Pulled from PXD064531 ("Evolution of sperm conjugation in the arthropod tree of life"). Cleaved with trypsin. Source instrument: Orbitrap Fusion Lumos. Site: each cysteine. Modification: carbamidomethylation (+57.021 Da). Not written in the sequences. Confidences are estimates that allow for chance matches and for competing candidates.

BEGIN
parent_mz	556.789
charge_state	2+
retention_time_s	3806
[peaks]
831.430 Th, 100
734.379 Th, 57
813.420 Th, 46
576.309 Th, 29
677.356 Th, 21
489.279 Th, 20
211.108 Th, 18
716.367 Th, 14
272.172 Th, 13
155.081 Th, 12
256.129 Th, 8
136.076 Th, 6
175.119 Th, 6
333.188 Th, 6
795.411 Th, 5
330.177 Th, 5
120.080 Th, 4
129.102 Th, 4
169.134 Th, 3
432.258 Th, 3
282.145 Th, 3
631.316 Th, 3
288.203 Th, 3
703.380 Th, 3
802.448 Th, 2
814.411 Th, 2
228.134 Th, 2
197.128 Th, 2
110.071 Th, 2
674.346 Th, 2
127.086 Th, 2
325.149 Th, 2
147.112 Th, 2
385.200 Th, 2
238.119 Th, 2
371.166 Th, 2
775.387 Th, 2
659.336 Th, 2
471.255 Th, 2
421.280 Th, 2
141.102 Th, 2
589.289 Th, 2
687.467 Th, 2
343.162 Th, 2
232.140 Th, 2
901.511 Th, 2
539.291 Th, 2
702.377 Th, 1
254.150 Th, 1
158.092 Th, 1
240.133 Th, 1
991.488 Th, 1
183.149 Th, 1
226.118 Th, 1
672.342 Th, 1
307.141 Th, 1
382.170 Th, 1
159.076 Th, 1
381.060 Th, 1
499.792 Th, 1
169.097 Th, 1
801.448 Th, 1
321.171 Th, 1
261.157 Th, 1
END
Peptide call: LN(-17.03)APGTSGVTGR (favoured)
Fragment ions: PG-CO internal = 127.086 | AP-CO internal = 141.102 | PG internal = 155.081 | y1-NH3 = 158.092 | GT internal = 159.076 | AP internal = 169.097 | y1 = 175.119 | b2 = 211.108 | APG internal = 226.118 | y2 = 232.140 | PGT-H2O internal = 238.119 | a3 = 254.150 | PGT internal = 256.129 | b3 = 282.145 | y7-H2O++ = 330.177 | y3 = 333.188 | PGTS internal = 343.162 | y4 = 432.258 | y5 = 489.279 | y6 = 576.309 | y7 = 677.356 | y8-H2O = 716.367 | y8 = 734.379 | y9-H2O = 813.420 | y9-NH3 = 814.411 | y9 = 831.430